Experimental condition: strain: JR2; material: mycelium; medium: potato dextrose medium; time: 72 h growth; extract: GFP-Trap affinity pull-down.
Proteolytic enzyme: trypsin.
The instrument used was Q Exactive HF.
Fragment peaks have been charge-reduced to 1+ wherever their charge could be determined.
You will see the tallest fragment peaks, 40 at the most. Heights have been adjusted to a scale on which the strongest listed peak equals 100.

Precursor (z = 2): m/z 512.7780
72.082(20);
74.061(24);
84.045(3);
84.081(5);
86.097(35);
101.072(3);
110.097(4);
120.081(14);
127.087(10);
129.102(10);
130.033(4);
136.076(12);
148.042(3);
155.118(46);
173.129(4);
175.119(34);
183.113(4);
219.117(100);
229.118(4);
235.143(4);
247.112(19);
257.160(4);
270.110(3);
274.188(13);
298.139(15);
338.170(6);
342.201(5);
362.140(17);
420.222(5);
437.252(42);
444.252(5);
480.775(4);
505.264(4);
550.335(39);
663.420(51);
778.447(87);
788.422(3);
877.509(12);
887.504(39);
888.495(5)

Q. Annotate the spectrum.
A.
- 175.12: y1 +R
- 274.19: y2 +V
- 437.25: y3 +Y
- 550.34: y4 +L
- 663.42: y5 +L
- 778.45: y6 +D
- 877.51: y7 +V
- 247.11: b2 +M[+15.9949]V
- 362.14: b3 +D
- 257.16: y2-NH3
- 420.22: y3-NH3
- 183.11: b2-CH4SO
- 298.14: b3-CH4SO
- 219.12: a2
- 229.12: DL internal
- 342.20: DLL internal
- 505.26: DLLY internal
- 72.08: imm(V)
- 86.10: imm(L/I)
- 136.08: imm(Y)

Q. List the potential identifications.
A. M[+15.9949]VDLLYVR, 99%